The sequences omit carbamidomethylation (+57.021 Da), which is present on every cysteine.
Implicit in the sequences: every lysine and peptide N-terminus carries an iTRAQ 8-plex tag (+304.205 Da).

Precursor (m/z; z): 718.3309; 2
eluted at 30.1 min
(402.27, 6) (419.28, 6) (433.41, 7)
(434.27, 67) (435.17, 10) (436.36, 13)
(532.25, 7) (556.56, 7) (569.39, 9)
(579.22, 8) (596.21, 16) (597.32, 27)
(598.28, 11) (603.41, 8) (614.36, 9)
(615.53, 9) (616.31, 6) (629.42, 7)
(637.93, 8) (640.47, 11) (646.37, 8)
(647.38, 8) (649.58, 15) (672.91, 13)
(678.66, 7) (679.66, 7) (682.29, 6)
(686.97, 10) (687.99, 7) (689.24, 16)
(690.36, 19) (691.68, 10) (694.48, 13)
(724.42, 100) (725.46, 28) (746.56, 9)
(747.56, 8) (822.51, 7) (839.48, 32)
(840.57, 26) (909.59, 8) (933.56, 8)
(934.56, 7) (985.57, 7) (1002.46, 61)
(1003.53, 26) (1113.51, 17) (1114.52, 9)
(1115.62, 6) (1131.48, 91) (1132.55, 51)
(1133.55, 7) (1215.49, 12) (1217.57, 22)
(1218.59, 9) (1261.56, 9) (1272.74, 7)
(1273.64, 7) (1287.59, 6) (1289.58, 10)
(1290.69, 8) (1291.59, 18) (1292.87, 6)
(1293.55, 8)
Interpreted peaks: 436.36 y3, 596.21 y4, 724.42 y5, 839.48 y6, 1002.46 y7, 434.27 b1, 597.32 b2, 1261.56 b7, 419.28 y3-NH3, 985.57 y7-NH3, 694.48 b3-H2O, 569.39 a2, 435.17 b1 isotope, 598.28 b2 isotope, 725.46 y5 isotope, 1003.53 y7 isotope
Best match: EYDQCFNR
Confidence: high, 99%
Close rivals: none in contention
Formula: C54[13C]7H90N17[15N]O20S | Theoretical neutral mass: 1434.6505 Da | Share of listed intensity explained: 43% | Bonds covered: 6 of 7 | From protein: RCG21156 (Triap1, A6J1U8) | Location: 14-21 | Order not fixed by the main ion series: F6-N7

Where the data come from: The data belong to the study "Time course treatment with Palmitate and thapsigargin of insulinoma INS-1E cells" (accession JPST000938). Organism of origin: Rattus rattus. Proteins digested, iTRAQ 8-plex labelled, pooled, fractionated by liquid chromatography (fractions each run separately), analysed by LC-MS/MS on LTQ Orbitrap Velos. The sample: material: INS-1E insulinoma cells; strain: INS-1E. Protease: trypsin. The spectra come from LTQ Orbitrap Velos, and fragmentation was by CID. Fragments were measured at unit resolution, so match them within 0.5 m/z.